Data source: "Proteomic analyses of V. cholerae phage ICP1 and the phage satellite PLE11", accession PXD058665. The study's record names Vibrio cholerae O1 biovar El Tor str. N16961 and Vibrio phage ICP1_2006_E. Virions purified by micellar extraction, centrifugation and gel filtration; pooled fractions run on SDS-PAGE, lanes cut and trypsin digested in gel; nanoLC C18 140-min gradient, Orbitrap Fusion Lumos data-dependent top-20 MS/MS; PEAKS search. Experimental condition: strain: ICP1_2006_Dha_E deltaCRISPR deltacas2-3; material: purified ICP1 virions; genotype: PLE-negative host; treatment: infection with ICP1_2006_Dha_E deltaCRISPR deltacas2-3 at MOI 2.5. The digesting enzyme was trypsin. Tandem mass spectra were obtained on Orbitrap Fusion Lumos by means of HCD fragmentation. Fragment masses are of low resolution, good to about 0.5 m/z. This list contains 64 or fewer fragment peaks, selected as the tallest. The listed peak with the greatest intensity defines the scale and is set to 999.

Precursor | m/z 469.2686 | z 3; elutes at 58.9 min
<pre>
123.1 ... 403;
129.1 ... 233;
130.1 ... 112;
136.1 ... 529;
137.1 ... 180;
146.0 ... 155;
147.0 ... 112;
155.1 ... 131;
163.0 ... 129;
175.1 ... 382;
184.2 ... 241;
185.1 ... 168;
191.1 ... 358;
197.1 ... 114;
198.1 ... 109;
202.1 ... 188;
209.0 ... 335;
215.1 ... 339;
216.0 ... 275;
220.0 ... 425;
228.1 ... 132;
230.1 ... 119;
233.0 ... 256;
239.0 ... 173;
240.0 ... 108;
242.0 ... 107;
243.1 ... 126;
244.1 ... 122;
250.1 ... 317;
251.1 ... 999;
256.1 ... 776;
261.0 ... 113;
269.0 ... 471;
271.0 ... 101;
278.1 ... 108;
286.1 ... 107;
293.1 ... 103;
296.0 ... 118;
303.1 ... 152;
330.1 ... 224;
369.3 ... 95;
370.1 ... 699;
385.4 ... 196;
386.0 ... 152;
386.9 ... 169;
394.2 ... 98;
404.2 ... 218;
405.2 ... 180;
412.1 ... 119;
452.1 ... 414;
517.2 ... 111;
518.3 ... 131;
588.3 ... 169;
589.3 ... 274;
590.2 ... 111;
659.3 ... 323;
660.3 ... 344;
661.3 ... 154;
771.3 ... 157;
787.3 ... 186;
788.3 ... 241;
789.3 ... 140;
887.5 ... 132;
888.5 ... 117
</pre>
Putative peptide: NYEIVQAAITKR, probability 0.99
Monoisotopic mass: 1404.7725 Da
Precursor error: +8.1 ppm
Cleavages seen: 8 of 11
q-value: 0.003
Source protein: Uncharacterized protein ORF81 (ORF81, F1D1A3)
Location: 62-73
Neutral mass: 1404.784 Da
Fragment assignments: 136.1 -> imm. Y; 175.1 -> y1; 250.1 -> a2; 278.1 -> b2; 303.1 -> y2; 330.1 -> y6++; 394.2 -> y7++; 404.2 -> y3; 517.2 -> y4; 588.3 -> y5; 659.3 -> y6; 787.3 -> y7